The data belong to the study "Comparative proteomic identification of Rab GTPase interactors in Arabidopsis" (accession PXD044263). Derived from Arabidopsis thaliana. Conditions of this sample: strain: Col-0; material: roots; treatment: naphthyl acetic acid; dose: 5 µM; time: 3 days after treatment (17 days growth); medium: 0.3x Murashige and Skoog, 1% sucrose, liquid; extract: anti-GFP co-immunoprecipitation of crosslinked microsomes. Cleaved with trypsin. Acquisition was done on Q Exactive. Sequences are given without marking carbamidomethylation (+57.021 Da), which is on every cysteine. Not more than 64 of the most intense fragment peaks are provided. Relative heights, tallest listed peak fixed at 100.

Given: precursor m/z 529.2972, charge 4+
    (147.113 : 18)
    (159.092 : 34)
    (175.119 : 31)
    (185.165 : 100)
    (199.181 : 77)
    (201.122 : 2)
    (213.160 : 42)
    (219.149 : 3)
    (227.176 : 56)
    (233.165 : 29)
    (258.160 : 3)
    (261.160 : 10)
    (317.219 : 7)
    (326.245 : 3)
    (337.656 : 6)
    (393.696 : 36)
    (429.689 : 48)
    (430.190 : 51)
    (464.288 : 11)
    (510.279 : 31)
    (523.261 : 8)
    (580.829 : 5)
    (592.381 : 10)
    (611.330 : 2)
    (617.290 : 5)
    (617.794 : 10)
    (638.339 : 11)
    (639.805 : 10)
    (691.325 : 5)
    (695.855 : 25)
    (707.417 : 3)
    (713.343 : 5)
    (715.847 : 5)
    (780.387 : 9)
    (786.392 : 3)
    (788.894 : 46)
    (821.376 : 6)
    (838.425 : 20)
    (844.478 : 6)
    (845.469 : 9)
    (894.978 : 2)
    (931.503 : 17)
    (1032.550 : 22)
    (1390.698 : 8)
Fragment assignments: a2+ (185.165), int LL-CO (199.181), int LL (227.176), y13++ (788.894), b2+ (213.160), imm W (159.092), y12++ (695.855), y9+ (1032.550), y14++ (838.425), y1+ (147.113), y8+ (931.503), y4+ (464.288), y11++ (638.339), y5+ (592.381), y13-NH3++ (780.387), y12+ (1390.698), y3+ (317.219), y7+ (844.478), y10++ (580.829), y6+ (707.417), b3+ (326.245), y15++ (894.978)
Match: VLLLVWDDKTSHDKFGIK (confidence 99%)
Modified residues: none
Chemical formula: C99H156N24O27
Theoretical neutral mass: 2113.1572 Da
Mass error: +1.2 ppm
Matched intensity: 63%
Bonds covered: 15 of 17
Residues whose order the peaks leave open: V1-L2, G16-I17